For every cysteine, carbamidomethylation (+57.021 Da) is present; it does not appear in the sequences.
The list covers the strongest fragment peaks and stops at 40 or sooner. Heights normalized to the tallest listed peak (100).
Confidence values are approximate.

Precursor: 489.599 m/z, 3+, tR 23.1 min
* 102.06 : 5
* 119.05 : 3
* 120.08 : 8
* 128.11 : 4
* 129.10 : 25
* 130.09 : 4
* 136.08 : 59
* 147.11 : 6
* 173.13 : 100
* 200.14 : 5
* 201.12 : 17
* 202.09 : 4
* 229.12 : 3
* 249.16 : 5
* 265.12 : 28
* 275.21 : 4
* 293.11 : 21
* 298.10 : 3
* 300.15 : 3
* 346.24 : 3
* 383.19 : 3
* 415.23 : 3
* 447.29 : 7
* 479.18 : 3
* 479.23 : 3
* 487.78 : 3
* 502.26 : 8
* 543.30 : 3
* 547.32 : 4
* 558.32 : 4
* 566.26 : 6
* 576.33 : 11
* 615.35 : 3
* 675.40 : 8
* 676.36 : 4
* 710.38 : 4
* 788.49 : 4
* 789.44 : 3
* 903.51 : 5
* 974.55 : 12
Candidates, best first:
  SLYEADLVETAKK (0.99)
Modified residues: none; Intensity explained: 83%; Backbone bonds with an ion: 10 of 12; Protein's organism: Aliivibrio salmonicida
Marked peaks: 147.11 = y1 | 275.21 = y2 | 346.24 = y3 | 447.29 = y4 | 576.33 = y5 | 675.40 = y6 | 788.49 = y7 | 903.51 = y8 | 974.55 = y9 | 487.78 = y9++ | 201.12 = b2 | 129.10 = y1-H2O | 130.09 = y1-NH3 | 558.32 = y5-H2O | 543.30 = y10-H2O++ | 173.13 = a2 | 200.14 = internal AK | 229.12 = internal DL | 265.12 = internal YE-CO | 293.11 = internal YE | 300.15 = internal ADL | 479.18 = internal YEAD | 102.06 = imm. E | 136.08 = imm. Y

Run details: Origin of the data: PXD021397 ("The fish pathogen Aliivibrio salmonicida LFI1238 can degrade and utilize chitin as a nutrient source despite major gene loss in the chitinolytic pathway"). The sample was sourced from Aliivibrio salmonicida LFI1238. Sample conditions: strain: LFI1238; medium: minimal medium with 1% beta-chitin as sole carbon source; time: mid-exponential phase. Cleavage enzyme: trypsin. MS instrument: Q Exactive | fragmentation: HCD.